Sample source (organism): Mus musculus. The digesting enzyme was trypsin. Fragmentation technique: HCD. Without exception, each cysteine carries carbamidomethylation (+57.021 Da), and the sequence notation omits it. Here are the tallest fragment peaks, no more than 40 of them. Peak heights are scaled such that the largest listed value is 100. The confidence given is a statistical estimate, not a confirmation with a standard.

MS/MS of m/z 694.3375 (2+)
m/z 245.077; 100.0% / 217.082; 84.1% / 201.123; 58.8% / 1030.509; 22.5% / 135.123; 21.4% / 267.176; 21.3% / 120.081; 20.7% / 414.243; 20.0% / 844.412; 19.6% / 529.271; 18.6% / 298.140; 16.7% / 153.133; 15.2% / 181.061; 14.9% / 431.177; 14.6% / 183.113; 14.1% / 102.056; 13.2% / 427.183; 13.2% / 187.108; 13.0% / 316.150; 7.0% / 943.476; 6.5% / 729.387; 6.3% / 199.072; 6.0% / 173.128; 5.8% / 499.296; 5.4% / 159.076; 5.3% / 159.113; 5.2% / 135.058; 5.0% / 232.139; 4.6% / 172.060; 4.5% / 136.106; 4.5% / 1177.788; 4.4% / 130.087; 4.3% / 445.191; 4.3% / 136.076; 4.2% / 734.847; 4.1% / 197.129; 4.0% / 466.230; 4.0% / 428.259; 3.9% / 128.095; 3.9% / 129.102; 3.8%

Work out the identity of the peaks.
153.133: y1 +K[Label:13C(6)]
267.176: y2 +N
414.243: y3 +F
529.271: y4 +D
729.387: y6 +SL
844.412: y7 +D
943.476: y8 +V
1030.509: y9 +S
245.077: b2 +DE
445.191: b4 +IS
135.123: y1-18
136.106: y1-17
427.183: b4-18
217.082: a2
159.113: int(SV-28)
173.128: int(IS-28)
183.113: int(IS-18)
187.108: int(SV)
201.123: int(IS)
298.140: int(DSL-18)
316.150: int(DSL)
431.177: int(DSLD)
102.056: imm E
120.081: imm F

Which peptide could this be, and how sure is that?
DEISVDSLDFNK[Label:13C(6)]
Assignment confidence: high, 99%

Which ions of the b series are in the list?
b2 and b4.